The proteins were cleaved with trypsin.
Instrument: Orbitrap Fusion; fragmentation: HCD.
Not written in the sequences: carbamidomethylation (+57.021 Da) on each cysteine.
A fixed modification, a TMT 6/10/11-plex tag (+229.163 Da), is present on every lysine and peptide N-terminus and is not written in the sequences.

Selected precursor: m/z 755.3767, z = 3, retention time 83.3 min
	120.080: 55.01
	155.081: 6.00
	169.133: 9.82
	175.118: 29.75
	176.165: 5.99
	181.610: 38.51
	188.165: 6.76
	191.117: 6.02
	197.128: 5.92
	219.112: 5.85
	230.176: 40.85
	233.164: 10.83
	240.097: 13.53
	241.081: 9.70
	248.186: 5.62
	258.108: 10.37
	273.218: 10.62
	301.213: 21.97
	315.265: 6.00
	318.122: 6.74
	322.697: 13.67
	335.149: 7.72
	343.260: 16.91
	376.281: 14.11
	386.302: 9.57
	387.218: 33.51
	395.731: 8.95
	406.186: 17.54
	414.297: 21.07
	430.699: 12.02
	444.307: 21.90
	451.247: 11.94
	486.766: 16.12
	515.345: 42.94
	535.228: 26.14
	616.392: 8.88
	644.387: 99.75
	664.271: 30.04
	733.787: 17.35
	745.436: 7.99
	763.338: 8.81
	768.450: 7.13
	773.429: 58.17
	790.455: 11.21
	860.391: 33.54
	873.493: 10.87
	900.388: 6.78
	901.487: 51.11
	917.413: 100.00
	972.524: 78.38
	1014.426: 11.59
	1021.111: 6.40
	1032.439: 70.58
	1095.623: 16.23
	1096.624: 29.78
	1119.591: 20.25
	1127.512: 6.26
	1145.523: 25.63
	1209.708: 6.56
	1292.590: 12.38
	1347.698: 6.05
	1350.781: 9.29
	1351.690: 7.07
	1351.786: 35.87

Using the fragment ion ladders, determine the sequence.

The precursor at m/z 755.3767, charge 3+, has a neutral mass of 2263.108 Da.

y series from the C-terminal end, starting value H2O + H+ (19.018):
y1 175.118: +156.100 = R
y2 335.149: +160.031 = C(+57.02)
y3 406.186: +71.037 = A
y4 535.228: +129.042 = E
y5 664.271: +129.043 = E
y6 763.338: +99.067 = V
y7 860.391: +97.053 = P
y8 917.413: +57.022 = G
y9 1032.439: +115.026 = D
y10 1145.523: +113.084 = L/I
y11 1292.590: +147.067 = F
From the last y ion to the whole peptide (MH+): 971.53 = an unassigned stretch

Beginning at a proton (1.007), read the b ions from the N-terminus:
b ion 644.387: +643.380 = an unassigned stretch
b ion 773.429: +129.042 = E
b ion 901.487: +128.058 = Q
b ion 972.524: +71.037 = A
b ion 1119.591: +147.067 = F
b ion 1347.698: +228.107 = a gap consistent with D + L/I, or E + V, or M + P

Putting the steps together: [643.380]EQAFLDGPVEEACR. This is not a full sequence. Mass does not tell L from I, so L stands for either.

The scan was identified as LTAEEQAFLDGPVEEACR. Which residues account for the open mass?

643.380 Da is (+229.16)-LTAE, whose residues add up to 643.374.
The peptide's calculated mass is 2263.099 Da.

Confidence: confident
Interpreted peaks: 175.118: y1 +R, 335.149: y2 +C, 406.186: y3 +A, 535.228: y4 +E, 664.271: y5 +E, 763.338: y6 +V, 860.391: y7 +P, 430.699: y7++, 917.413: y8 +G, 1032.439: y9 +D, 1145.523: y10 +L, 1292.590: y11 +F, 644.387: b4, 773.429: b5 +E, 901.487: b6 +Q, 972.524: b7 +A, 1119.591: b8 +F, 1347.698: b10 +LD, 318.122: y2-NH3, 900.388: y8-NH3, 1014.426: y9-H2O, 1127.512: y10-H2O, 155.081: int GP, 169.133: int PV-CO, 191.117: int AF-CO, 197.128: int PV, 219.112: int AF, 240.097: int EQ-H2O, 258.108: int EQ, 120.080: Imm-F